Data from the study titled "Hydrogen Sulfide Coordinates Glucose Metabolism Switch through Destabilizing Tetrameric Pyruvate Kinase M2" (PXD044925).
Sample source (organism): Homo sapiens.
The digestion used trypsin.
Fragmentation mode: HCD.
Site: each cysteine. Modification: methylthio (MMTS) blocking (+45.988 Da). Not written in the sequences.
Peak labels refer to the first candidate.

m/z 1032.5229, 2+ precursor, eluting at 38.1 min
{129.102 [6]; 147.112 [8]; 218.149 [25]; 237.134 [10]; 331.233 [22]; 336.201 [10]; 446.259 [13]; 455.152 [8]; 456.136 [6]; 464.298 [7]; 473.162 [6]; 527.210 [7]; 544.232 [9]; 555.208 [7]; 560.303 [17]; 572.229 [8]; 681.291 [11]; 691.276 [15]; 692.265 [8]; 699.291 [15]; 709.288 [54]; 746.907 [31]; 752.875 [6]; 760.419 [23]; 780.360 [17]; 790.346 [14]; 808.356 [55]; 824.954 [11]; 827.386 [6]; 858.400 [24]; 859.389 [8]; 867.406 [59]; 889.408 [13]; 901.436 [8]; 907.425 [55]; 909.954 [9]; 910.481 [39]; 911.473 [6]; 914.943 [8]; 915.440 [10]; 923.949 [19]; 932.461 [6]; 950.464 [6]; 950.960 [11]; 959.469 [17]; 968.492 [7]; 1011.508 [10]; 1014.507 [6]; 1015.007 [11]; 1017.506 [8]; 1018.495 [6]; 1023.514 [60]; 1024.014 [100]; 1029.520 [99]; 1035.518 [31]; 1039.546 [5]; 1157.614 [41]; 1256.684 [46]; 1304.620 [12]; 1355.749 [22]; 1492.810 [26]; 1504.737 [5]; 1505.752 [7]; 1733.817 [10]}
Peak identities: 147.11 = y1; 218.15 = y2; 331.23 = y3; 446.26 = y4; 560.30 = y5; 760.42 = y7; 932.46 = y9; 1029.52 = y10; 1157.61 = y11; 1256.68 = y12; 1355.75 = y13; 1492.81 = y14; 746.91 = y14^2; 824.95 = y16^2; 910.48 = y18^2; 473.16 = b5; 572.23 = b6; 709.29 = b7; 808.36 = b8; 907.43 = b9; 1035.52 = b10; 1304.62 = b13; 1504.74 = b15; 752.88 = b15^2; 1733.82 = b17; 867.41 = b17^2; 923.95 = b18^2; 959.47 = b19^2; 129.10 = y1-18; 915.44 = y9-17; 1011.51 = y10-18; 455.15 = b5-18; 456.14 = b5-17; 555.21 = b6-17; 691.28 = b7-18; 692.27 = b7-17; 790.35 = b8-18; 889.41 = b9-18; 1017.51 = b10-18; 1018.50 = b10-17; 858.40 = b17-18^2; 914.94 = b18-18^2; 950.46 = b19-18^2; 950.96 = b19-17^2; 544.23 = a6; 681.29 = a7; 780.36 = a8; 1023.51 = parent-18^2; 1024.01 = parent-17^2; 237.13 = int(VH); 336.20 = int(VHV); 464.30 = int(HVVK); 1505.75 = b15 iso1
Assignment: EDGNGVHVVKPGDTVNDIAK
Probability correct: 0.99
Elemental formula: C87H142N26O32 | Calculated mass: 2063.0283 Da | Error: +1.4 ppm | Share of listed intensity explained: 93% | Backbone bonds with an ion: 15 of 19 | Protein match: Immunoglobulin G-binding protein A (spa, P38507) | Residues: 409-428 | Species: Staphylococcus aureus | Residues whose order the peaks leave open: E1-D2, G3-N4, G12-D13, T14-V15